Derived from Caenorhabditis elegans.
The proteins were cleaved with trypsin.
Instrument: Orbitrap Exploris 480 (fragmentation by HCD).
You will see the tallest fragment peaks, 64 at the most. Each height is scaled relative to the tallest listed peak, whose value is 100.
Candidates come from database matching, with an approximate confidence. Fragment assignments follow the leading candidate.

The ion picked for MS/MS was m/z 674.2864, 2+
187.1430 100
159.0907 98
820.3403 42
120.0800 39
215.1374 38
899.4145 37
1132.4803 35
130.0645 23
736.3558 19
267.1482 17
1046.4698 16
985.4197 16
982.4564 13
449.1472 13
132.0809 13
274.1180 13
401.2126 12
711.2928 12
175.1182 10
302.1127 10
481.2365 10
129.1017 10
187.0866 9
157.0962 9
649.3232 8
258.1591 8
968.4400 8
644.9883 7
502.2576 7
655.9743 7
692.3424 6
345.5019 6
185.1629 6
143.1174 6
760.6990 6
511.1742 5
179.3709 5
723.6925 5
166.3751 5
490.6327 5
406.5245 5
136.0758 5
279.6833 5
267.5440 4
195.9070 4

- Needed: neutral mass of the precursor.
  Mass (neutral) 1346.558 Da, computed as (m/z − 1.00728) × 2.

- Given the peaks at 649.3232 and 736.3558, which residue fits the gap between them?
  A gap of 87.0326 fits serine (S), residue mass 87.0320.

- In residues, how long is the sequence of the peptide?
  The peptide has 10 residues.

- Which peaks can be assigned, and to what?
  y1 = 175.12, y3 = 401.21, y4 = 502.26, y5 = 649.32, y6 = 736.36, y7 = 899.41, y8 = 1046.47, b2 = 302.11, b3 = 449.15, y8-CH4SO = 982.46, a2 = 274.12, imm. F = 120.08, imm. Y = 136.08, imm. W = 159.09

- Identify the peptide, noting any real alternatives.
  DWM(ox)YSFTPER
Confidence: secure

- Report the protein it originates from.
  Non-structural maintenance of chromosomes element 4 (CELE_F14H3.6, O45367), residues 51 to 60.